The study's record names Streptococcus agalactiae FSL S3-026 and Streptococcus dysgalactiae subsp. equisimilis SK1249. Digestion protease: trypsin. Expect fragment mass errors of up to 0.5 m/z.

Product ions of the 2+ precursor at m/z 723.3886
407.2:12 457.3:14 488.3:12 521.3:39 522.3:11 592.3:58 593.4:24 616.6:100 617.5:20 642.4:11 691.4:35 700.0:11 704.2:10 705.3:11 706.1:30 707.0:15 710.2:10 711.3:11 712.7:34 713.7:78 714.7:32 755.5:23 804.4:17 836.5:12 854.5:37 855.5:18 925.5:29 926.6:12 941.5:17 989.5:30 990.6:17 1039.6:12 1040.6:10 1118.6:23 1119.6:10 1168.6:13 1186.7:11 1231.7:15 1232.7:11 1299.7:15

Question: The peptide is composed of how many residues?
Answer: Length: 13 residues.

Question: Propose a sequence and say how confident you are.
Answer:
#1 TIIEGQLVANEMK - 99%

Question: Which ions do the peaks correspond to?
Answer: 616.6 (y(11)^2); 592.3 (y(5)); 521.3 (y(4)); 854.5 (b(8)); 691.4 (y(6)); 989.5 (y(9)); 925.5 (b(9)); 593.4 (y(5) iso1); 755.5 (b(7)); 1118.6 (y(10)); 855.5 (b(8) iso1); 804.4 (y(7)); 990.6 (y(9) iso1); 1299.7 (b(12)); 1231.7 (y(11)); 457.3 (b(4)); 1168.6 (b(11)); 1039.6 (b(10)); 926.6 (b(9) iso1); 407.2 (y(3)); 836.5 (b(8)-H2O); 1232.7 (y(11) iso1); 522.3 (y(4) iso1); 642.4 (b(6)); 1119.6 (y(10) iso1); 1040.6 (b(10) iso1)

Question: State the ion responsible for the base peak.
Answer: At m/z 616.6: y(11)^2, corresponding to the last 11 residues (IEGQLVANEMK), charge 2+.

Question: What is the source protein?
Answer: 6,7-dimethyl-8-ribityllumazine synthase (ribH, Q8E657, Streptococcus agalactiae), residues 2 to 14.

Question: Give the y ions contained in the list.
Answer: y3, y4, y5, y6, y7, y9, y10 and y11.